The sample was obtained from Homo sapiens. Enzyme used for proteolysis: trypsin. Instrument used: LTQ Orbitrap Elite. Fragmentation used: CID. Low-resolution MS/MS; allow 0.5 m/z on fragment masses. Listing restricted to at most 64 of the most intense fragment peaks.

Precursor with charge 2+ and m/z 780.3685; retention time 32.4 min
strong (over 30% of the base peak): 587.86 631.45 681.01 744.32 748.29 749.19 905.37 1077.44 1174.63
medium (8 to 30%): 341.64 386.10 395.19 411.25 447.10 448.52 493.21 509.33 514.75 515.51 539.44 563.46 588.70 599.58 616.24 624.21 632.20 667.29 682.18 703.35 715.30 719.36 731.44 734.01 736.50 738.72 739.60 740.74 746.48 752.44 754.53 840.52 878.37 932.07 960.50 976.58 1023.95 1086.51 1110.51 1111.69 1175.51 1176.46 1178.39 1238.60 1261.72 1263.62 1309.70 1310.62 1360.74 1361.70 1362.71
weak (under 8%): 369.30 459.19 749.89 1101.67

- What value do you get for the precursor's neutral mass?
  The value is 1558.722 Da, the product of (m/z − 1.00728) and 2.

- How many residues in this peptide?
  The peptide is 14 residues long.

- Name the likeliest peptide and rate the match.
  AQVSPTASDMLHM[+15.9949]R
Posterior probability: 0.98
Also possible: none close

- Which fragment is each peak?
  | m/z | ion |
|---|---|
| 631.45 | y11++ |
| 1174.63 | y10+ |
| 905.37 | y7+ |
| 681.01 | y12++ |
| 587.86 | y10++ |
| 1077.44 | y9+ |
| 1175.51 | y10+ iso1 |
| 976.58 | y8+ |
| 1261.72 | y11+ |
| 1238.60 | b12+ |
| 386.10 | b4+ |
| 539.44 | y9++ |
| 840.52 | b9-NH3+ |
| 703.35 | y5+ |
| 1360.74 | y12+ |
| 1361.70 | y12+ iso1 |
| 459.19 | y3+ |
| 1101.67 | b11+ |
| 369.30 | b4-NH3+ |

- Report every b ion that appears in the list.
  b4, b11 and b12.

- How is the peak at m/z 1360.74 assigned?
  The ion y12+ gives the peak at m/z 1360.74; it corresponds to the last 12 residues (VSPTASDMLHMR), charge 1+.

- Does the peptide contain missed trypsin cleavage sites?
  None.

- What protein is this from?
  Peptidase inhibitor 16 (PI16, Q6UXB8), residues 45 to 58.